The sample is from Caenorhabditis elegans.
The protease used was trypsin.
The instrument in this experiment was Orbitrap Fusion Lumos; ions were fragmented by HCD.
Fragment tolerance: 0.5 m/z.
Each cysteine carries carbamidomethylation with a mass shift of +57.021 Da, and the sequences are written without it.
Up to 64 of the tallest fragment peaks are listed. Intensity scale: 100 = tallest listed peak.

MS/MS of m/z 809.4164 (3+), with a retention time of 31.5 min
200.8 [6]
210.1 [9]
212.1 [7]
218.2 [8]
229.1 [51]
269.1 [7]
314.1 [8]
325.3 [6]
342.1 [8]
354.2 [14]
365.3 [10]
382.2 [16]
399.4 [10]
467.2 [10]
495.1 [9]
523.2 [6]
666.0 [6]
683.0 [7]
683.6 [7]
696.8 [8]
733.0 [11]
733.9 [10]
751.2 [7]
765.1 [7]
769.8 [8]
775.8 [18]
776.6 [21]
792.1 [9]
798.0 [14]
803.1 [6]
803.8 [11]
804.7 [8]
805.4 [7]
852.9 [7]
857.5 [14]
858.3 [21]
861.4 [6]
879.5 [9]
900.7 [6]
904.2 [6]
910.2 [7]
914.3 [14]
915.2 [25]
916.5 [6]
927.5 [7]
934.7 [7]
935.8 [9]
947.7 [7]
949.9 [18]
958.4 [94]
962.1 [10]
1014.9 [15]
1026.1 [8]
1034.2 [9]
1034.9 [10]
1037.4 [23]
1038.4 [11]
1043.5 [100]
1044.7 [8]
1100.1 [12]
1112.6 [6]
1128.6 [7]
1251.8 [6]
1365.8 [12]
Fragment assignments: {"218.2": "y2 +AK", "365.3": "y3 +F", "523.2": "y5 +SA", "879.5": "y8 +KDL", "1037.4": "y10 +SA", "683.0": "y13^2+ +NNV", "775.8": "y15^2+ +SV", "857.5": "y16^2+ +Y", "958.4": "y18^2+ +SN", "1014.9": "y19^2+ +L", "1043.5": "y20^2+ +G", "229.1": "b3 +NGG", "342.1": "b4 +L", "399.4": "b5 +G", "861.4": "y8-H2O", "1034.2": "y20-H2O^2+", "212.1": "b3-NH3", "325.3": "b4-NH3", "382.2": "b5-NH3", "858.3": "b9-H2O", "803.8": "precursor-H2O^3+", "1038.4": "y10 isotope"}
First choice: NGGLGLSNYSVNNVSAKDLSAFAK
ID confidence: confident, 99%
Elemental formula: C105H168N30O36
Precursor mass error: +1.5 ppm
Share of listed intensity explained: 54%
Backbone bonds with an ion: 12 of 23
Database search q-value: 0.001
Protein match: Peptidase_M16 domain-containing protein (ucr-2.1, G5EDD1)
Protein positions: 183-206
Organism: Caenorhabditis elegans
Observed mass: 2425.227 Da